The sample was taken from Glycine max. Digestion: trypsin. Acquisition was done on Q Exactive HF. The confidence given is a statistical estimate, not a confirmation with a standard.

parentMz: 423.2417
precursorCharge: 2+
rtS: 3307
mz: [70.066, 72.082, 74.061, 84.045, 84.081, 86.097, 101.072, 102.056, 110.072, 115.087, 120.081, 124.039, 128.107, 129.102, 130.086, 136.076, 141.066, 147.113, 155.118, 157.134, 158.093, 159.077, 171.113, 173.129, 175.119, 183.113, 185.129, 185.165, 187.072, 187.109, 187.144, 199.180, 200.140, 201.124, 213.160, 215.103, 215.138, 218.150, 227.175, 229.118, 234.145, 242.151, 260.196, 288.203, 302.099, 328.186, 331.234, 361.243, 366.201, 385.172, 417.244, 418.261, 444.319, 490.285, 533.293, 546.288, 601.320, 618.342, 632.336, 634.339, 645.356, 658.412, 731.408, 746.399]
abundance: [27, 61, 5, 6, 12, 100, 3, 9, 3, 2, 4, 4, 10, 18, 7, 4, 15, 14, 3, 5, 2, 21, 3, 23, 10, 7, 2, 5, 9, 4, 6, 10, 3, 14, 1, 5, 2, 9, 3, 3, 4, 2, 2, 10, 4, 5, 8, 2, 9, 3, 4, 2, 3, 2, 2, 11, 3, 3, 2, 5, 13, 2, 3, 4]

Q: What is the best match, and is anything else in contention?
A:
1. VTVEEIR	99%

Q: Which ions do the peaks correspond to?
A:
y1 175.119
y2 288.203
y3 417.244
y4 546.288
y5 645.356
y6 746.399
b2 201.124
y1-NH3 158.093
b2-H2O 183.113
a2 173.129
int. VE 229.118
imm V 72.082
imm T 74.061
imm E-H2O 84.045
imm L/I 86.097
imm E 102.056

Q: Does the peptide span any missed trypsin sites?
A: Zero missed sites.